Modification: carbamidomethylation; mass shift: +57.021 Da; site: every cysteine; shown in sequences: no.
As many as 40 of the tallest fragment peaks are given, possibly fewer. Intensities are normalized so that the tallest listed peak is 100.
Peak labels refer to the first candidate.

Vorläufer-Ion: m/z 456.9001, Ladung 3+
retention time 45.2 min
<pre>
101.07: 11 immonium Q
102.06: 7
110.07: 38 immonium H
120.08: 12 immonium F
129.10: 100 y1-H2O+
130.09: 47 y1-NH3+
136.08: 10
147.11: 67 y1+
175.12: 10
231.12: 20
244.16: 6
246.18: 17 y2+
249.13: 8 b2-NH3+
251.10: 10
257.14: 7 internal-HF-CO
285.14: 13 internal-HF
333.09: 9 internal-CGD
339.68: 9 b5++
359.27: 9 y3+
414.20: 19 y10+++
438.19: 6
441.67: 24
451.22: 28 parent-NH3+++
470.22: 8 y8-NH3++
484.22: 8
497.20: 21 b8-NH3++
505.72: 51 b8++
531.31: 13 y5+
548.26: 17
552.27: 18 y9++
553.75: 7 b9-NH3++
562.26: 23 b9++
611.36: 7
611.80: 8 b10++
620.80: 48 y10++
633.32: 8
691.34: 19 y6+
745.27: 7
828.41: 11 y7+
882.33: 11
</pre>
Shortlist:
1) KHFQHCGDIVK, high, 99%
Modified residues: only the fixed ones; Chemical formula: C60H93N19O16S; Precursor error: +1.2 ppm; Matched intensity: 80%; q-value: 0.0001; Protein: Nucleolar protein 13 (NOP13, P53883); Location: 257-267; Species: Saccharomyces cerevisiae

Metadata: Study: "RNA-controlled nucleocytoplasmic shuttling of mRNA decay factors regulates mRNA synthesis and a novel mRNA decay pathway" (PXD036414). This sample is of Saccharomyces cerevisiae origin. The sample: treatment: anti-FLAG pull-down (bait Xrn1-FLAG); extract: SDS-PAGE in-gel tryptic digest. The protein sample was treated with trypsin for digestion. The fragmentation method was HCD, and the measurements were made on Q Exactive.